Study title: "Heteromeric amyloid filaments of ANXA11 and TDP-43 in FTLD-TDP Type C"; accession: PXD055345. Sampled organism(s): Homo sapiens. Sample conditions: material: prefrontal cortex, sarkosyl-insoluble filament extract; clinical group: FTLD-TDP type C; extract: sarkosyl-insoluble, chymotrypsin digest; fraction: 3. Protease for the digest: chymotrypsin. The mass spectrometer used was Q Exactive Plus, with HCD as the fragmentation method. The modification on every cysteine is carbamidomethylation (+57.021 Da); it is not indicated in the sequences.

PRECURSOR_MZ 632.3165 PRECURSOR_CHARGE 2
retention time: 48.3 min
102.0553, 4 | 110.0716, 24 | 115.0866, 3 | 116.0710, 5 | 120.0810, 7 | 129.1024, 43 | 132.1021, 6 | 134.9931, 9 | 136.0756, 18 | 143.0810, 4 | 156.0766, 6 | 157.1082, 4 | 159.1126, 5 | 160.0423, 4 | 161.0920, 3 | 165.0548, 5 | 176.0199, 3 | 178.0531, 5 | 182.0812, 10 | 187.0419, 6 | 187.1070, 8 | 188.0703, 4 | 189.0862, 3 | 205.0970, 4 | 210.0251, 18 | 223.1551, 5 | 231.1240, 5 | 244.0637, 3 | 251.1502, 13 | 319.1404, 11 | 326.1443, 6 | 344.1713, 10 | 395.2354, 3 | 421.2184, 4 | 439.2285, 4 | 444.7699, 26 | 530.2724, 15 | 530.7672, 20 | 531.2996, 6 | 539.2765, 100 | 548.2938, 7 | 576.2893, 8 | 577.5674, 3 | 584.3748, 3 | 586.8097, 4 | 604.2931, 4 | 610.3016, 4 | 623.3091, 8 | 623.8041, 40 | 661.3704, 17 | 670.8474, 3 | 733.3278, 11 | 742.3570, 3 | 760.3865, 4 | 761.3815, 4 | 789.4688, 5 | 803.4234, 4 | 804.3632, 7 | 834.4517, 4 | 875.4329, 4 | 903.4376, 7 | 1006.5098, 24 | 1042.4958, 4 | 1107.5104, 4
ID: RSCTVEAVRW 95%
Formula: C53H86N18O16S; Backbone bonds with an ion: 6 of 9; From protein: Peroxisomal carnitine O-octanoyltransferase (CROT, Q9UKG9); Position in protein: 456-465; Precursor neutral mass: 1262.618 Da
Labelled peaks:
imm(E): 102.0553
y1: 205.0970
y2-NH3: 344.1713
b9²⁺: 530.2724
y4: 531.2996
a5: 576.2893
b5: 604.2931
prec-H2O²⁺: 623.3091
prec-NH3²⁺: 623.8041
b6: 733.3278
b7: 804.3632
a8: 875.4329
b8: 903.4376
b9-NH3: 1042.4958
y9: 1107.5104